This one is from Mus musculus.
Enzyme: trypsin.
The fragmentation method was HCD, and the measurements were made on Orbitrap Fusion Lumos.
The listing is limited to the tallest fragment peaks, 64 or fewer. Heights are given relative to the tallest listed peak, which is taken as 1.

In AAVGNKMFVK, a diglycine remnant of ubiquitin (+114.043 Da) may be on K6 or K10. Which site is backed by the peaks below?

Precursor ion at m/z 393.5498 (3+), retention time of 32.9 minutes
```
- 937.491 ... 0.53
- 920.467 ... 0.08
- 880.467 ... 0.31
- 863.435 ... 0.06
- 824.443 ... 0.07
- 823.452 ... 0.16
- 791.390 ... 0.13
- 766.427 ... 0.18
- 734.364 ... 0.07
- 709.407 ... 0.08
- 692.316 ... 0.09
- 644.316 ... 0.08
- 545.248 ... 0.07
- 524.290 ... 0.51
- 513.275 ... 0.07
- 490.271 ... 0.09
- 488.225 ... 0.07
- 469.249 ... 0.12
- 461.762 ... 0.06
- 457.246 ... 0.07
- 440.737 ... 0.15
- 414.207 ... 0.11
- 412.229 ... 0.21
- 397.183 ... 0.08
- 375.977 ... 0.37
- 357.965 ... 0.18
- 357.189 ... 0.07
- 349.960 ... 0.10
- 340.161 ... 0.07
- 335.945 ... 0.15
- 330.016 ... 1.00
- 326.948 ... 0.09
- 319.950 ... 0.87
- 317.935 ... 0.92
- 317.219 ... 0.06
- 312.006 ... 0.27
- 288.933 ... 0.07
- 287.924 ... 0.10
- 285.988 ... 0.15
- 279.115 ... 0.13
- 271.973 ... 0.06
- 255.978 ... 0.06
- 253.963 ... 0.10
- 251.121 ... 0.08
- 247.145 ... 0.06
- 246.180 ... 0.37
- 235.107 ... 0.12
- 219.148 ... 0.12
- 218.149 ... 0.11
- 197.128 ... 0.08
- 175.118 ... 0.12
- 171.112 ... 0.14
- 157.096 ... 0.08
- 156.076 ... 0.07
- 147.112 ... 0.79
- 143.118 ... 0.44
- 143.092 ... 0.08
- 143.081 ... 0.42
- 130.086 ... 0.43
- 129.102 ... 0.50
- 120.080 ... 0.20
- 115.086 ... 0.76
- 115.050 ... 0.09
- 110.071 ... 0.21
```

The position is K6, as in AAVGNK[+114.0429]MFVK. Agreement with y_1 at 147.112, y_3^2+ at 197.128 and y_2 at 246.180 is found for K6 but not for K10.

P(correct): 0.99
What each peak is: a_2 115.086 | imm. F 120.080 | y_1-18 129.102 | y_1-17 130.086 | b_2 143.081 | y_1 147.112 | y_3^2+ 197.128 | y_2 246.180 | internal-GNK[+114.0429] 414.207 | y_6^2+ 440.737 | y_7^2+ 469.249 | internal-NK[+114.0429]M 488.225 | internal-VGNK[+114.0429] 513.275 | y_4 524.290 | internal-GNK[+114.0429]M 545.248 | y_5 766.427 | y_6-17 863.435 | y_6 880.467 | y_7-17 920.467 | y_7 937.491